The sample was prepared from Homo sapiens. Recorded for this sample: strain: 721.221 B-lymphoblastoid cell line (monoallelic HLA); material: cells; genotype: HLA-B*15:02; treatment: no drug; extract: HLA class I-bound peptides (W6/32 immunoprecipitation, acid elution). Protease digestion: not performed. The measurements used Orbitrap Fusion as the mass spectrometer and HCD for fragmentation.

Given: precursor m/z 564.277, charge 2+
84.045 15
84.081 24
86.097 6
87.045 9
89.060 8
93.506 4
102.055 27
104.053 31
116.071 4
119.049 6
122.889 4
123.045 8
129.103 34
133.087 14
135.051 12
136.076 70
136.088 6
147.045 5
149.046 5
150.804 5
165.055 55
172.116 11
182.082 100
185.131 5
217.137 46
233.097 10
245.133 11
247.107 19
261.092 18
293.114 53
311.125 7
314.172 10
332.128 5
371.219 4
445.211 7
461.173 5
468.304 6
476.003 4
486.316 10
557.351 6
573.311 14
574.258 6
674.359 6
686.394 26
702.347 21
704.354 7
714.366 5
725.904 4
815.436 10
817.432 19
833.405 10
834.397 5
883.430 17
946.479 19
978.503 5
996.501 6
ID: MLKIAEMEY (near certain)
Chemical formula: C50H82N10O15S2
Monoisotopic mass: 1126.5403 Da
Matched intensity: 65%
Measured neutral mass: 1126.539 Da
Residues the ladder does not order: K3-I4
Annotated peaks: [(84.045, "E-H2O immonium"), (84.081, "K-NH3 immonium"), (86.097, "L/I immonium"), (102.055, "E immonium"), (104.053, "M immonium"), (136.076, "Y immonium"), (182.082, "y1"), (185.131, "IA internal"), (217.137, "a2"), (233.097, "EM-CO internal"), (245.133, "b2"), (261.092, "EM internal"), (293.114, "y2-H2O"), (311.125, "y2"), (314.172, "IAE internal"), (332.128, "AEM internal"), (445.211, "IAEM internal"), (461.173, "AEME internal"), (468.304, "b4-H2O"), (486.316, "b4"), (557.351, "b5"), (686.394, "b6"), (817.432, "b7"), (883.430, "y7"), (946.479, "b8"), (978.503, "y8-H2O"), (996.501, "y8")]